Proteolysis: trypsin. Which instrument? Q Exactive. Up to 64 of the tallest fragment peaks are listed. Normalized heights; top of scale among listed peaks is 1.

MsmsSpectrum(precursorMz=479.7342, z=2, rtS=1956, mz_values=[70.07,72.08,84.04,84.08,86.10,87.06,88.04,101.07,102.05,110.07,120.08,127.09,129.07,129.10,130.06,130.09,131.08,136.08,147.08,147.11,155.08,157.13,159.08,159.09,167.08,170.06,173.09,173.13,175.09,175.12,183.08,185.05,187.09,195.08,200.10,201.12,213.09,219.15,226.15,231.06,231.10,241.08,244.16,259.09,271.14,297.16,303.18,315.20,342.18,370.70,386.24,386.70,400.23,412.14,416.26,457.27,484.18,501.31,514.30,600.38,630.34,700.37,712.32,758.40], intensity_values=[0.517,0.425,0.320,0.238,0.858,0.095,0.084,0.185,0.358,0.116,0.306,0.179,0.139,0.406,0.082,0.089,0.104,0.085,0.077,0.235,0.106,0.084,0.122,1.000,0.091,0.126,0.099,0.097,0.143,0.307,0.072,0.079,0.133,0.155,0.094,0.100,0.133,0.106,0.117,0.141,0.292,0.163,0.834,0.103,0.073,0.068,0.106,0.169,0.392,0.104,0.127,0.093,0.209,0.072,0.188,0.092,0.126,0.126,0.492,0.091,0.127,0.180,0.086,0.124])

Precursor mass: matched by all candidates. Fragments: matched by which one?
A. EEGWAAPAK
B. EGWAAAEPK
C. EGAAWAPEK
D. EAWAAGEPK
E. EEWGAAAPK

E (EEWGAAAPK).

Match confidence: very high, 99%
Peaks accounted for:
- 70.07: imm P
- 84.04: imm E-H2O
- 84.08: imm K-NH3
- 101.07: int(GA-CO)
- 102.05: a1
- 129.07: int(GA)
- 129.10: y1-H2O
- 130.09: y1-NH3
- 147.11: y1
- 159.09: imm W
- 200.10: int(GAA)
- 226.15: y2-H2O
- 231.10: a2
- 241.08: b2-H2O
- 244.16: y2
- 259.09: b2
- 271.14: int(GAAA)
- 315.20: y3
- 342.18: y7-NH3++
- 386.24: y4
- 457.27: y5
- 484.18: b4-H2O
- 514.30: y6
- 700.37: y7